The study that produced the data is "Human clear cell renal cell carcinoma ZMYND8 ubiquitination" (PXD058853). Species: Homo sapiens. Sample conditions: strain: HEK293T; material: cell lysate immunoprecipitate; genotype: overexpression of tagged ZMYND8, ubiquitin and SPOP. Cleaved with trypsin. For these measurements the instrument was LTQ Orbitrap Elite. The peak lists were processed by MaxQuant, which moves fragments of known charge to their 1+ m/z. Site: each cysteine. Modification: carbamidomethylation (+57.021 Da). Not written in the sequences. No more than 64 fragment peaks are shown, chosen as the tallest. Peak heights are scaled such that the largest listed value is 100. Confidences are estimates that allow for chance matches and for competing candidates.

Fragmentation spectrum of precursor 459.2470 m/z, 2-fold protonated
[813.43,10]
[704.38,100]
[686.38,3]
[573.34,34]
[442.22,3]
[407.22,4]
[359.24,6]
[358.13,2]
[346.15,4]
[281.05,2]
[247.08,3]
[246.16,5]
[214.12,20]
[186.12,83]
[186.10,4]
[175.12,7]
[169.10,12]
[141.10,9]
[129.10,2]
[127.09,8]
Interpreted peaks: 175.12 (y1) | 186.12 (a2) | 214.12 (b2) | 246.16 (y2) | 247.08 (internal-MD) | 346.15 (internal-VMD) | 359.24 (y3) | 573.34 (y5) | 704.38 (y6)
ID: NVMDVIAR
Posterior probability: 99%
Runners-up: n/a
PTMs: none
Molecular formula: C38H68N12O12S
Monoisotopic mass: 916.4800 Da
Share of listed intensity explained: 82%
Bond coverage: 5 of 7
Source protein: Probable ATP-dependent RNA helicase DDX5 (DDX5, P17844)
Neutral mass: 916.479 Da